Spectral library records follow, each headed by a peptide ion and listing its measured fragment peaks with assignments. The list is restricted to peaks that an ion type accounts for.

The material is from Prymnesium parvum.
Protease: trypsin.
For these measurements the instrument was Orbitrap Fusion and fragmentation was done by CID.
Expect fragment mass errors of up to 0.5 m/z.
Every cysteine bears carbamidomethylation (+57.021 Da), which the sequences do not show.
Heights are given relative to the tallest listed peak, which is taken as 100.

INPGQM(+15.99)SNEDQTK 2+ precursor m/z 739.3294
625.81	100	y11^2+
727.22	5	b7-NH3
730.27	4	precursor-H2O^2+
821.52	2	y7
968.36	4	y8
1250.52	7	y11
Reliability: very high, 99%

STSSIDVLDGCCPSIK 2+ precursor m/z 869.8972
345.23	4	b4-H2O
347.21	5	y3
444.26	33	y4
445.36	11	y4 isotope
458.33	23	b5-H2O
587.22	4	y5-NH3
591.26	13	b6
604.34	20	y5
605.39	7	y5 isotope
672.41	28	b7-H2O
690.43	11	b7
764.48	13	y6
765.37	5	y6 isotope
803.56	17	b8
821.38	70	y7
822.32	13	y7 isotope
826.51	9	y15^2+
860.94	8	precursor-H2O^2+
918.51	43	b9
936.44	100	y8
937.32	26	y8 isotope
957.46	4	b10-H2O
975.53	5	b10
1049.47	96	y9
1135.54	6	b11
1148.55	15	y10
1245.62	4	y11-H2O
1263.60	53	y11
1264.58	27	y11 isotope
1277.60	7	b12-H2O
1295.53	20	b12
1296.70	9	b12 isotope
1376.61	4	y12
1592.69	16	b15
Reliability: very high, 99%

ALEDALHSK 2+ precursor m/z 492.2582
147.09	6	y1
157.18	21	a2
185.07	21	b2
234.18	11	y2
371.08	10	y3
483.25	100	precursor-H2O^2+
555.39	13	y5
595.32	9	b6-H2O
613.31	11	b6
670.37	26	y6
732.46	23	b7-H2O
733.33	5	b7-H2O isotope
750.30	8	b7
799.46	73	y7
837.37	8	b8
Reliability: very high, 99%